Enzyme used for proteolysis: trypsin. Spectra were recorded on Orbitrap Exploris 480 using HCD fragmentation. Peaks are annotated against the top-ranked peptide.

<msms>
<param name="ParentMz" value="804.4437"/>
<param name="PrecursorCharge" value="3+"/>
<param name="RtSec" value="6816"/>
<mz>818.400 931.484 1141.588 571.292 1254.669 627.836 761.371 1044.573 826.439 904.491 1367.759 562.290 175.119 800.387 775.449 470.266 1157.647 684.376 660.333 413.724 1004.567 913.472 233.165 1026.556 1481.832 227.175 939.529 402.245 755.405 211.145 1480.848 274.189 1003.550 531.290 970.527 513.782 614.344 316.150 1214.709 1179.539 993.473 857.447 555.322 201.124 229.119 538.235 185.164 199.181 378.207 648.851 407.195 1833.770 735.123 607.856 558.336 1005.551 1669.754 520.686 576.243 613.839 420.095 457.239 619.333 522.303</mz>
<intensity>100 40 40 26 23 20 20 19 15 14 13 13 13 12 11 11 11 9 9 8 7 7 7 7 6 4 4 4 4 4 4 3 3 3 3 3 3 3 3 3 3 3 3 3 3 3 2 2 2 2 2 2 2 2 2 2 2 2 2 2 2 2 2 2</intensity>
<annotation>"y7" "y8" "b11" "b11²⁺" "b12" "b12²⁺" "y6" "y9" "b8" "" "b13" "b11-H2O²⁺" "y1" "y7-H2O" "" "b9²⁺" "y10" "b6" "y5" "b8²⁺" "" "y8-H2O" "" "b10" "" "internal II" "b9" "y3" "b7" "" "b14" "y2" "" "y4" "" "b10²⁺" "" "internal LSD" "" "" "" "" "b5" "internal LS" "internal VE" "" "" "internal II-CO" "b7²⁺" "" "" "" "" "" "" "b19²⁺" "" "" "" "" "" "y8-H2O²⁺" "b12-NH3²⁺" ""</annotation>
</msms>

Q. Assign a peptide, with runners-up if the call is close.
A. IRDAVEAALSDIILLGTEEQVR, probability 0.99

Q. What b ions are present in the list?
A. b5, b6, b7, b8, b9, b10, b11, b12, b13, b14 and b19.

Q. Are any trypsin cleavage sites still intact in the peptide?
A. 1 altogether: after R2.

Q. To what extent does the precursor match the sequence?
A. Since the calculated m/z is 804.4429, the error works out to +1.0 ppm.